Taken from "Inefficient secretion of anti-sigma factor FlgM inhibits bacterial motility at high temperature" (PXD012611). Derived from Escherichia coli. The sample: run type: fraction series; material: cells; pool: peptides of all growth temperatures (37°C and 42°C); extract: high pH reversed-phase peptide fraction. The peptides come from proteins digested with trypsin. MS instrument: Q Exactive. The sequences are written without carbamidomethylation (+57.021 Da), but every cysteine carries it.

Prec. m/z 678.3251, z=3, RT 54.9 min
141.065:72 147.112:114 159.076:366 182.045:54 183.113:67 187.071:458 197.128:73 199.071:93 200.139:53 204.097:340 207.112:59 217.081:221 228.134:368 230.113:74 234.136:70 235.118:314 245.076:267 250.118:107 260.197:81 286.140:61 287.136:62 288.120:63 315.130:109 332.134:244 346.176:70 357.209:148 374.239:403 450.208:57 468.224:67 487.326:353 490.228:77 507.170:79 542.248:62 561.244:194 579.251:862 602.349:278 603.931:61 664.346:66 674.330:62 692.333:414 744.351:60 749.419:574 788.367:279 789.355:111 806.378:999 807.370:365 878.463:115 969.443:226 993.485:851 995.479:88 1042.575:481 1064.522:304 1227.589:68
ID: HPDTQLNYAN(deam)EFDLNIK 99%
Formula: C90H133N23O31; Calculated mass: 2031.9538 Da; Explained intensity: 78%; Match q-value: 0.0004; Protein match: Protease 7 (ompT, P58603); Organism: Escherichia coli; Order not shown by the fragments: H1-P2, D3-Q5
Peak annotations: 806.378 [b7], 579.251 [b5], 993.485 [y8], 749.419 [y6], 187.071 [internal AN(deam)], 692.333 [b6], 374.239 [y3], 228.134 [internal LN], 159.076 [internal AN(deam)-CO], 487.326 [y4], 235.118 [b2], 1064.522 [y9], 788.367 [b7-H2O], 602.349 [y5], 245.076 [internal N(deam)E], 332.134 [b3-H2O], 969.443 [b8], 217.081 [internal DT], 561.244 [b5-H2O], 357.209 [y3-NH3], 878.463 [y7], 147.112 [y1], 789.355 [b7-NH3], 199.071 [internal DT-H2O], 260.197 [y2], 507.170 [internal N(deam)EFD], 490.228 [internal FDLN], 230.113 [internal TQ], 1227.589 [y10], 674.330 [b6-H2O], 200.139 [internal LN-CO]